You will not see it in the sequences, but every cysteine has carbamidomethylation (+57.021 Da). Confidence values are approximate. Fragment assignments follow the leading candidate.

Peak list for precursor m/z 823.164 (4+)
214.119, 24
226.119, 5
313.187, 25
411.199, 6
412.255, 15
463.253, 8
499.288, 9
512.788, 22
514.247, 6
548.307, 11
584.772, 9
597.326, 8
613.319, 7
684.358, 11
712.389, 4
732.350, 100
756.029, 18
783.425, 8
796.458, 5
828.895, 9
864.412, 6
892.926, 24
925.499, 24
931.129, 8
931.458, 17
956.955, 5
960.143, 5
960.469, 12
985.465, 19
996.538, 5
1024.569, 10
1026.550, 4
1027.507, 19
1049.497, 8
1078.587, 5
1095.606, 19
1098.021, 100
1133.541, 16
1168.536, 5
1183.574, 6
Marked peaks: 1027.507 = y9 | 828.895 = y15^2 | 864.412 = y16^2 +A | 892.926 = y17^2 +G | 956.955 = y18^2 +Q | 985.465 = y19^2 +G | 1049.497 = y21^2 +GA | 1098.021 = y22^2 +P | 732.350 = y22^3 | 1133.541 = y23^2 +A | 756.029 = y23^3 | 931.129 = y28^3 | 214.119 = b2 +VN | 313.187 = b3 +V | 412.255 = b4 +V | 499.288 = b5 +S | 796.458 = b8 +PSL | 925.499 = b9 +E | 1024.569 = b10 +V | 1095.606 = b11 +A | 1078.587 = b11-NH3 | 226.119 = internal APG | 411.199 = internal PGAGQ | 597.326 = internal PSLEVA | 931.458 = y28^3+i
Potential peptides:
#1 VNVVSPSLEVAPGAGQGASSSRPDPEPLEEGTR: 0.90
PTMs: none
Monoisotopic mass: 3288.6222 Da
Cleavages seen: 15 of 32
Protein: Myosin light chain kinase 3 (MYLK3, Q32MK0)
Organism: Homo sapiens
Stretches of unproven order: V1-N2, P6-L8, G13-A14, S19-D24, P25-R33

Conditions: The material is from Homo sapiens. Peptides were produced with trypsin as the protease. Fragmentation = HCD.